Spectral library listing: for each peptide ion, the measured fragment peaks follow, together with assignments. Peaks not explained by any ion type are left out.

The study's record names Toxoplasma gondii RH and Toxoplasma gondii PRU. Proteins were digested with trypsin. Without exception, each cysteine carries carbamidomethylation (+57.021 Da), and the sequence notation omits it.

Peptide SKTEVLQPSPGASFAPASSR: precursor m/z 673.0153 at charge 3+
1047.522:1.000 y11, 517.273:0.473 y5, 822.410:0.444 y8, 950.472:0.370 y10, 735.378:0.276 y7
588.310:0.276 y6, 786.435:0.239 b7, 1231.608:0.173 y13, 524.264:0.159 y11^2+, 893.447:0.147 y9
658.378:0.108 b6, 1029.508:0.102 y11-H2O, 970.523:0.102 b9, 768.420:0.098 b7-H2O, 1134.548:0.095 y12
545.293:0.068 b5, 515.260:0.037 y11-H2O^2+, 259.140:0.037 y5^2+, 500.245:0.034 y5-NH3, 640.370:0.032 b6-H2O
420.220:0.032 y4, 330.165:0.028 internal-TEV, 313.151:0.026 internal-QPS, 527.282:0.025 b5-H2O, 226.119:0.023 internal-QP
295.139:0.018 internal-QPS-H2O, 531.257:0.017 internal-PGASFA, 443.249:0.017 internal-TEVL, 428.216:0.016 b4-H2O, 213.160:0.015 internal-VL
446.227:0.014 b4, 497.234:0.013 internal-PSPGAS, 175.119:0.012 y1, 349.184:0.012 y3, 242.150:0.010 internal-LQ
Estimated confidence: 0.99

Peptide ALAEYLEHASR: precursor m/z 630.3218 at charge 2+
1075.517:1.000 y9, 875.438:0.660 y7, 1004.480:0.544 y8, 712.375:0.335 y6, 599.292:0.231 y5
470.248:0.171 y4, 986.476:0.078 y8-H2O, 185.129:0.066 b2, 157.134:0.059 a2, 581.280:0.039 y5-H2O
538.263:0.037 y9^2+, 333.188:0.035 y3, 493.739:0.034 y8-H2O^2+, 857.426:0.034 y7-H2O, 256.167:0.033 b3
438.222:0.027 y7^2+, 175.120:0.023 y1, 364.154:0.020 internal-AEY, 136.076:0.017 Imm-Y, 262.152:0.015 y2
694.372:0.010 y6-H2O, 453.220:0.010 y4-NH3
Estimated confidence: 0.99

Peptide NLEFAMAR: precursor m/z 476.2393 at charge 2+
724.345:1.000 y6, 595.302:0.702 y5, 448.235:0.187 y4, 200.139:0.186 a2, 175.119:0.132 y1
120.081:0.085 Imm-F, 215.140:0.079 internal-LE-CO, 228.135:0.069 b2, 377.197:0.053 y3, 211.108:0.039 b2-NH3
357.177:0.032 b3, 243.134:0.029 internal-LE, 246.155:0.020 y2, 360.170:0.020 y3-NH3, 104.054:0.018 Imm-M
339.167:0.014 b3-H2O, 277.119:0.012 internal-EF
Estimated confidence: 0.99

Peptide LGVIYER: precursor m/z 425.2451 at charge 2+
736.399:1.000 y6, 580.310:0.545 y4, 467.226:0.257 y3, 679.378:0.248 y5, 136.076:0.079 Imm-Y
175.120:0.069 y1, 450.199:0.036 y3-NH3, 249.160:0.030 internal-IY-CO, 359.702:0.027 y6-H2O^2+, 270.182:0.025 b3
171.114:0.017 b2, 143.119:0.012 a2, 277.156:0.012 internal-IY
Estimated confidence: 0.99